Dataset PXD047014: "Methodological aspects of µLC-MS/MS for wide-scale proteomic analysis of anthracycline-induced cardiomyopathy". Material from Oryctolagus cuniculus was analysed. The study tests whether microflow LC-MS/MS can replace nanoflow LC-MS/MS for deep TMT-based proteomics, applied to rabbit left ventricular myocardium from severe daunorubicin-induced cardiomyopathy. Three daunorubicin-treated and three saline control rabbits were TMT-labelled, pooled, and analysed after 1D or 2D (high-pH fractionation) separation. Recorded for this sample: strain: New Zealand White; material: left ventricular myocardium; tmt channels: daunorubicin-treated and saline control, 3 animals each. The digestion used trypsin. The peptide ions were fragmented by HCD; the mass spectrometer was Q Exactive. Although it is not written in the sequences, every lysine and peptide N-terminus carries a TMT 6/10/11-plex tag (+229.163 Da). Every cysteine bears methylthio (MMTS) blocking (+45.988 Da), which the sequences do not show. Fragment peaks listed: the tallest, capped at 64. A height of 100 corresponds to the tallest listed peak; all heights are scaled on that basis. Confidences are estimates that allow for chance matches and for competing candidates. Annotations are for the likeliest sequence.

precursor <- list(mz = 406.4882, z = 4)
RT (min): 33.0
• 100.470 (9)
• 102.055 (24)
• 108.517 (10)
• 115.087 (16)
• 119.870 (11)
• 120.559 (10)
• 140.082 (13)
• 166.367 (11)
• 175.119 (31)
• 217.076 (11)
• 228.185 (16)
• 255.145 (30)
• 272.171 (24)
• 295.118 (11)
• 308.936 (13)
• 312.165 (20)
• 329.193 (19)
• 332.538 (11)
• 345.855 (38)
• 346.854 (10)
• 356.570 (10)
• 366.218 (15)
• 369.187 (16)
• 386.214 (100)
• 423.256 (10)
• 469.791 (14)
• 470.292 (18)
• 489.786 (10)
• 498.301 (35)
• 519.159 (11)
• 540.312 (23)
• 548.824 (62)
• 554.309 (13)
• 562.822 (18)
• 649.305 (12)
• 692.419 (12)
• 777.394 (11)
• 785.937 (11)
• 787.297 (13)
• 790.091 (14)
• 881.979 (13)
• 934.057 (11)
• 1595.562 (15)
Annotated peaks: [(102.055, "imm. E"), (175.119, "y1"), (255.145, "y2-17"), (272.171, "y2"), (312.165, "y3-17"), (329.193, "y3"), (332.538, "b7^3+"), (369.187, "y4-17"), (386.214, "y4"), (469.791, "b6^2+"), (489.786, "b7-17^2+"), (498.301, "b7^2+"), (554.309, "b8-17^2+"), (562.822, "b8^2+")]
Ranking: {"RRPEIGGELGGPR": "almost certain"}
Modifications: only the fixed ones | Chemical formula: C66[13C]4H120N23[15N]O20 | Calculated mass: 1621.9215 Da | Error: +1.3 ppm | Bond coverage: 7 of 12 | Observed mass: 1621.924 Da | Residues the ladder does not order: R1-G6